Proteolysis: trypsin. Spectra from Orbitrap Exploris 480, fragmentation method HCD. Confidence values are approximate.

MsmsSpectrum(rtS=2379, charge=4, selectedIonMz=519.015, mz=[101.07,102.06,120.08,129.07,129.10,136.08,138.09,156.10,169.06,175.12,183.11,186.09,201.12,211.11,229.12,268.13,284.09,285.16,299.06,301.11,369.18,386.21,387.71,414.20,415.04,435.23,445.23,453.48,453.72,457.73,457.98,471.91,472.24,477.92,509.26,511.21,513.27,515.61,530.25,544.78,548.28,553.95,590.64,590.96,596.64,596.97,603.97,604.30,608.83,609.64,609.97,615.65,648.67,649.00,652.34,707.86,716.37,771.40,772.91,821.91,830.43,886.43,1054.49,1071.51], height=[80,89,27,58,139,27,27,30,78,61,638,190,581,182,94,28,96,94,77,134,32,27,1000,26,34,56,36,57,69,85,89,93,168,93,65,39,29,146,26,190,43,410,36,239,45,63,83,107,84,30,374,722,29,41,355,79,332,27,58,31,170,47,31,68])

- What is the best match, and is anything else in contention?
  1) EVGQDIQSKAQDTREAAAR - 99%

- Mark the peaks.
  387.71 [y7(2+)], 615.65 [y17(3+)], 201.12 [a2], 553.95 [y15(3+)], 609.97 [b17(3+)], 652.34 [y12(2+)], 716.37 [y13(2+)], 186.09 [int. GQ], 544.78 [y10(2+)], 211.11 [b2-H2O], 830.43 [y15(2+)], 515.61 [y14(3+)], 301.11 [int. GQD], 285.16 [int. VGQ], 229.12 [b2], 477.92 [y13(3+)], 102.06 [a1], 608.83 [y11(2+)], 101.07 [immonium Q], 707.86 [y13-NH3(2+)], 1071.51 [y10-NH3], 509.26 [y9(2+)], 596.97 [y16(3+) iso1], 175.12 [y1], 772.91 [y14(2+)], 435.23 [y12(3+)], 596.64 [y16(3+)], 649.00 [y18(3+) iso1], 511.21 [b5-H2O], 445.23 [y8(2+)], 821.91 [y15-NH3(2+)], 648.67 [y18(3+)], 268.13 [b3-H2O], 386.21 [a4], 414.20 [b4]